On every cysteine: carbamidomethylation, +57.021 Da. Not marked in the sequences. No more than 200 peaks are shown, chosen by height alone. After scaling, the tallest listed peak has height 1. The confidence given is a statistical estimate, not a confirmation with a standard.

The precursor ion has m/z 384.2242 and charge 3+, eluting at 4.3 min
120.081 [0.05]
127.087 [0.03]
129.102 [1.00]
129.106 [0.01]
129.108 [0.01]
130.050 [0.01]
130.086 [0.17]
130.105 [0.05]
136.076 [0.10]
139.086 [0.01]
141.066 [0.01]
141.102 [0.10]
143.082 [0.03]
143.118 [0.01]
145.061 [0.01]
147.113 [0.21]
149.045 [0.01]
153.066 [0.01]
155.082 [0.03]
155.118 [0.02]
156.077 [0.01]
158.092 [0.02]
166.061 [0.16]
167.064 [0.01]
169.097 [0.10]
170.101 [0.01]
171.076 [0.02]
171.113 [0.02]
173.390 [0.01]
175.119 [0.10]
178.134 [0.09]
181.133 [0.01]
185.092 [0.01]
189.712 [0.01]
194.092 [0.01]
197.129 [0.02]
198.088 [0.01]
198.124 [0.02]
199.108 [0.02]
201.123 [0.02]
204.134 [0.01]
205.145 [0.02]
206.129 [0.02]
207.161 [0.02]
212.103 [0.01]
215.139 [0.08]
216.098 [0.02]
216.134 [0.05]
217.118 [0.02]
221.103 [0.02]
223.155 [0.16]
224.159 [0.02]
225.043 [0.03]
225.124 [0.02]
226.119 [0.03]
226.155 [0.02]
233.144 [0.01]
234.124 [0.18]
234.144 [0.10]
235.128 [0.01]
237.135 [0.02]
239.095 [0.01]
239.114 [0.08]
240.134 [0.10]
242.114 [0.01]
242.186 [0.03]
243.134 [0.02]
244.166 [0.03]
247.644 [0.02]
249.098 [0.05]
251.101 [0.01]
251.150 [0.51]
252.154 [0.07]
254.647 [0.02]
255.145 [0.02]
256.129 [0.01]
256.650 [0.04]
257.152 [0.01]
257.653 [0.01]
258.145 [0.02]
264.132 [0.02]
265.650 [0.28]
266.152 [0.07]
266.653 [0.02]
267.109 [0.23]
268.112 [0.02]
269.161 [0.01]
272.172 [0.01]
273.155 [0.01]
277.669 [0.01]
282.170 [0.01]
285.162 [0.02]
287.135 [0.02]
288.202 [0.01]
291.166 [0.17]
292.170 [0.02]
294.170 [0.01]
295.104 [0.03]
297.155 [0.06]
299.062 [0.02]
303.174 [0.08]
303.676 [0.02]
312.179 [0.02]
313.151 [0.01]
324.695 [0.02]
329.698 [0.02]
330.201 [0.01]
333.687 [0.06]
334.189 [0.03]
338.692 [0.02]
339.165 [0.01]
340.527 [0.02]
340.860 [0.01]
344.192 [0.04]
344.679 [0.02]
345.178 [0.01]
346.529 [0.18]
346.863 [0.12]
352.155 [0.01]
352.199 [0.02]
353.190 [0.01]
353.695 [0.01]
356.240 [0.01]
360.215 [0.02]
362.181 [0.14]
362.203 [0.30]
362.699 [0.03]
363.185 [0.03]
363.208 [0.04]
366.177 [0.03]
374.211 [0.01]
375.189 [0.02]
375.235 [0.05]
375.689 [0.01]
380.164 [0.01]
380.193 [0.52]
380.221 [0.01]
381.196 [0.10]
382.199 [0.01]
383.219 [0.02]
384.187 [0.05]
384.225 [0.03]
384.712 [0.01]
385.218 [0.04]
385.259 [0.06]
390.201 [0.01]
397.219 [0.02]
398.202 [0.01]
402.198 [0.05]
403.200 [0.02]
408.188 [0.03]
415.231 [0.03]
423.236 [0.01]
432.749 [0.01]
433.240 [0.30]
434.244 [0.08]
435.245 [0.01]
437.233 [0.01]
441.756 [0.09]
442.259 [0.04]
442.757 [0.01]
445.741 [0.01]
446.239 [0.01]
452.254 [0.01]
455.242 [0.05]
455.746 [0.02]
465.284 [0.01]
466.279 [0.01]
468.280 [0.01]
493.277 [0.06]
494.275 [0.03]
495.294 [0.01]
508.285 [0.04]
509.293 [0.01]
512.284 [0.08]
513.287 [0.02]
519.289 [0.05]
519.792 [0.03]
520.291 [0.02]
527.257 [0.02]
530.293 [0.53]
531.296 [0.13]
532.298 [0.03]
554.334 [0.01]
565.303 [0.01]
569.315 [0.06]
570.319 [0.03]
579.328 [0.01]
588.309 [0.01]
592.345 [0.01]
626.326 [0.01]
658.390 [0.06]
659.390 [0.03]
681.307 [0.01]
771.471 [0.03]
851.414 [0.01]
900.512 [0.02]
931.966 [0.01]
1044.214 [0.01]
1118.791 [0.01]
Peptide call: LHELKPAAGSK, almost certain, 99%
Chemical formula: C51H87N15O15; Precursor mass error: +0.1 ppm; Intensity explained: 70%; Bond coverage: 10 of 10; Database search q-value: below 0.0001; Measured neutral mass: 1149.651 Da
Identified fragments: 129.102 y1-H2O; 530.293 y6; 380.193 b3; 251.150 b2; 362.203 y4; 433.240 y5; 265.650 y6^2; 267.109 int HE; 147.113 y1; 346.529 y10^3; 291.166 y3; 130.086 y1-NH3; 223.155 a2; 362.181 b3-H2O; 531.296 y6+i; 346.863 y10^3+i; 234.144 y2; 169.097 int PA; 381.196 b3+i; 141.102 int PA-CO; 240.134 int PAA; 441.756 y9-H2O^2; 215.139 int EL-CO; 239.114 int HE-CO; 434.244 y5+i; 512.284 y6-H2O; 266.152 y6^2+i; 252.154 b2+i; 297.155 int PAAG; 658.390 y7; 493.277 b4; 519.289 y10^2; 216.134 y2-H2O; 384.187 int PAAGS; 249.098 int HE-H2O; 363.208 y4+i; 508.285 int HELK; 442.259 y9-H2O^2+i; 344.192 y4-H2O; 519.792 y10^2+i; 384.225 precursor^3; 363.185 b3-H2O+i; 143.082 int AA; 771.471 y8; 415.231 y5-H2O; 242.186 int LK; 532.298 y6+2i; 659.390 y7+i; 224.159 a2+i; 292.170 y3+i; 520.291 y10^2+2i; 900.512 y9; 216.098 int AGS; 226.155 int KP; 329.698 y7^2; 268.112 int HE+i; 287.135 int AAGS; 225.124 int EL-H2O; 513.287 y6-H2O+i; 352.199 a3; 243.134 int EL; 217.118 y2-NH3; 266.653 y6^2+2i; 442.757 y9-H2O^2+2i; 330.201 y7^2+i; 509.293 int HELK+i; 435.245 y5+2i; 170.101 int PA+i; 273.155 y3-H2O; 465.284 a4; 198.088 int AGS-H2O; 145.061 int GS; 382.199 b3+2i; 468.280 int ELKP

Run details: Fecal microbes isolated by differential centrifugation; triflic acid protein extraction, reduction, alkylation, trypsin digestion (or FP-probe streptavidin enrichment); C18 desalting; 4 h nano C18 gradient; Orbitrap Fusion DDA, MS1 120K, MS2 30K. Sample conditions: organism: human gut microbiota; material: fecal microbes (stool). The proteins had been digested by trypsin. Spectra from Orbitrap Fusion, fragmentation method HCD.